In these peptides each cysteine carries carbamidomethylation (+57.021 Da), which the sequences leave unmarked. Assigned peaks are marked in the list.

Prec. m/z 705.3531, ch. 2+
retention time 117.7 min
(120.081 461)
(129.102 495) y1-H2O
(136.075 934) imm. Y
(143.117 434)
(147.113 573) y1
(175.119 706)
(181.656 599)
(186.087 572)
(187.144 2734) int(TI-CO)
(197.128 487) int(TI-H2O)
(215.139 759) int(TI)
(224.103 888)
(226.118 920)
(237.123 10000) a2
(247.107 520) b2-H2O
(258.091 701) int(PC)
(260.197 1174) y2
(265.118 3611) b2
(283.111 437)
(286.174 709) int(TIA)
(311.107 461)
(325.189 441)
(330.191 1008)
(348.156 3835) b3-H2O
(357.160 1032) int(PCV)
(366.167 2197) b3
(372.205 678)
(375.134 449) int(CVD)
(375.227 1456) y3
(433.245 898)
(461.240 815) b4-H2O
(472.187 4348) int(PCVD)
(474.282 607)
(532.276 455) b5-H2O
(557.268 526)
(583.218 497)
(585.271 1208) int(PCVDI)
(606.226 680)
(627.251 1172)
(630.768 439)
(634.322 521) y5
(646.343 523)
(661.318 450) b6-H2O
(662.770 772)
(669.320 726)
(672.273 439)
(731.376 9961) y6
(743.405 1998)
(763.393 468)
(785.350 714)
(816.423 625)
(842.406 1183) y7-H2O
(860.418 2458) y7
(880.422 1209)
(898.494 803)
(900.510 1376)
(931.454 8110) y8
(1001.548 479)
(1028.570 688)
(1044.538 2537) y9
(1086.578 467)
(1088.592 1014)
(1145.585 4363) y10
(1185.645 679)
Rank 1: TYTIAEPCVDIK (secure)
Molecular formula: C62H100N14O21S
Precursor mass error: +0.6 ppm
Bond coverage: 9 of 11
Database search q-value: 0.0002
Taxon: Mycobacterium tuberculosis
Measured neutral mass: 1408.692 Da
Order not fixed by the main ion series: T1-Y2, C8-V9

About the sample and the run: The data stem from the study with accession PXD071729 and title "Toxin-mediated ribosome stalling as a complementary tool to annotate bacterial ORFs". Taxonomy: Mycobacterium tuberculosis H37Rv. Digestion: trypsin. Data acquired on Orbitrap Eclipse.